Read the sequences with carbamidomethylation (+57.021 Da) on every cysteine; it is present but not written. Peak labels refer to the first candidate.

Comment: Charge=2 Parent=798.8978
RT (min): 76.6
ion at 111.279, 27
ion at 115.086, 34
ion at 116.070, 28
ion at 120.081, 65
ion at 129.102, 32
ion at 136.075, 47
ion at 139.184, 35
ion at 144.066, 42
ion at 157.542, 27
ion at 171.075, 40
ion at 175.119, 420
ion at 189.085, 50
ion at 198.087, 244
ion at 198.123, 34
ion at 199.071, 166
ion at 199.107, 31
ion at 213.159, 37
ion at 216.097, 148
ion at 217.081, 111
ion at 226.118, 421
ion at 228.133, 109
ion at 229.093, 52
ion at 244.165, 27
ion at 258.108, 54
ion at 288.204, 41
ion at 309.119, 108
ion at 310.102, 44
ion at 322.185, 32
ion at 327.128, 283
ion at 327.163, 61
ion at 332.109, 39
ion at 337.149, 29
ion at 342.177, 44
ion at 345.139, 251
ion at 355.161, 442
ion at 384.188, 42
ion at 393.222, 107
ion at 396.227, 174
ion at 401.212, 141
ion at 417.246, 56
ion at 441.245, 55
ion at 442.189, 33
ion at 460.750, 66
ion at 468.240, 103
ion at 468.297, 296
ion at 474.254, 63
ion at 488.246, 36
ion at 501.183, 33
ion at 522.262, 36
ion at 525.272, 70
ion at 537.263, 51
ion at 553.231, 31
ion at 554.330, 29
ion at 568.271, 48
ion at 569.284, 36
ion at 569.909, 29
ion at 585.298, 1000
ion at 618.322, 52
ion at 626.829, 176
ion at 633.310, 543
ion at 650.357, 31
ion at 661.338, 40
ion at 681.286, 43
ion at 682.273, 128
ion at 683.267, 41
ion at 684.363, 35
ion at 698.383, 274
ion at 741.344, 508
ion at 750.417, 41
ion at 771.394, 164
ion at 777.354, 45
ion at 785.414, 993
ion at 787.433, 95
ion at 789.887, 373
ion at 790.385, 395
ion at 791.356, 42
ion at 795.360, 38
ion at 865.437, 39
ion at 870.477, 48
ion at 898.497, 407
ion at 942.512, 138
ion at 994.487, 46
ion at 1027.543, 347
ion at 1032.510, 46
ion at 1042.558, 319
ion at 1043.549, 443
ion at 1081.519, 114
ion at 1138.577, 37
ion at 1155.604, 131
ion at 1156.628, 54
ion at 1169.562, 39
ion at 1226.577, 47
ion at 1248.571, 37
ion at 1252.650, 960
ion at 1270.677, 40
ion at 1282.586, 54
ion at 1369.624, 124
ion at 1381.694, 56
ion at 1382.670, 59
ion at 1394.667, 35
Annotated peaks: 585.298 y5+, 785.414 y7+, 1252.650 y11+, 355.161 int(EPQ), 226.118 int(PQ), 175.119 y1+, 898.497 y8+, 790.385 precursor-NH3++, 789.887 precursor-H2O++, 1027.543 y9+, 327.128 b3-H2O+, 698.383 y6+, 345.139 b3+, 198.087 b2-H2O+, 626.829 y11++, 199.071 b2-NH3+, 216.097 b2+, 401.212 y3+, 1155.604 y10+, 682.273 b6-NH3+, 217.081 int(SE), 1381.694 y12+, 258.108 int(QE), 189.085 int(SE-CO), 568.271 y5-NH3+, 994.487 b9-H2O+, 681.286 b6-H2O+, 384.188 y3-NH3+, 1138.577 y10-NH3+, 488.246 y4+, 198.123 int(PQ-CO), 442.189 b4+, 337.149 int(EPQ-H2O)
Candidate peptides:
1) QSEPQEISLPSPER | 99%
Modifications: none
Chemical formula: C67H109N19O26
Monoisotopic mass: 1595.7791 Da
Precursor mass error: +1.2 ppm
Matched intensity: 60%
Bonds covered: 11 of 13
Protein match: Tenascin (Tnc, Q80YX1)
Location: 1569-1582
Species: Mus musculus
Residues the ladder does not order: Q1-S2, P12-E13

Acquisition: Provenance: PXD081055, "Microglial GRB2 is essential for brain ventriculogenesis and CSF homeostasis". Species of origin: Mus musculus. The sample: material: whole brain; genotype: microglia-specific Grb2 knockout (Cx3cr1-Cre Grb2 fl/fl); health: hydrocephalus. The sample was digested using trypsin. Data were collected with HCD fragmentation on Q Exactive Plus.